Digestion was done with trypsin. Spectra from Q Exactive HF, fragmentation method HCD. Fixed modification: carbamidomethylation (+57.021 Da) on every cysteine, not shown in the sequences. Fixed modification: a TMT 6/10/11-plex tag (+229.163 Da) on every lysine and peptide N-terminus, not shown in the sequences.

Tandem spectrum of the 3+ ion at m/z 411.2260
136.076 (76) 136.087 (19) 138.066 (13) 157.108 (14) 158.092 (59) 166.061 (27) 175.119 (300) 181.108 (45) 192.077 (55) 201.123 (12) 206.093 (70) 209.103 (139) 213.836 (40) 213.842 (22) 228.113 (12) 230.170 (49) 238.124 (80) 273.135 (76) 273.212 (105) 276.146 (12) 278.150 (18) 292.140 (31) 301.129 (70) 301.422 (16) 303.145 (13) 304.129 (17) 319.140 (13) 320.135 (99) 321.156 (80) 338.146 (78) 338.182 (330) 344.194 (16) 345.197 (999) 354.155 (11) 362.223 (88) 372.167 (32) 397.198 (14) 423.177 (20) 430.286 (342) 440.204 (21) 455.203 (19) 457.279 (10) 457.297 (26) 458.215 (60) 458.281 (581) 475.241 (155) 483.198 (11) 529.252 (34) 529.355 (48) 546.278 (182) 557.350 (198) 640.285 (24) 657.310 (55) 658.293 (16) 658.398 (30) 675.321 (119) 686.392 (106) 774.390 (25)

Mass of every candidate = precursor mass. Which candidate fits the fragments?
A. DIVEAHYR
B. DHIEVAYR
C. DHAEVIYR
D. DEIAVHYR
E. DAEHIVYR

A, which is DIVEAHYR.

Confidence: 0.99
Matched peaks:
y1: 175.119
y2: 338.182
y3: 475.241
y3^2+: 238.124
y4: 546.278
y5: 675.321
y6: 774.390
b1: 345.197
b2: 458.281
b3: 557.350
b4: 686.392
y1-18: 157.108
y1-17: 158.092
y2-17: 321.156
y3-17: 458.215
y4-17: 529.252
y5-18: 657.310
y5-17: 658.293
a2: 430.286
a3: 529.355
a4: 658.398
internal AH-28: 181.108
internal AH: 209.103
internal HY-28: 273.135
internal HY: 301.129
internal EAH-18: 320.135
internal EAH: 338.146
internal AHY: 372.167
imm. Y: 136.076
tag ion: 230.170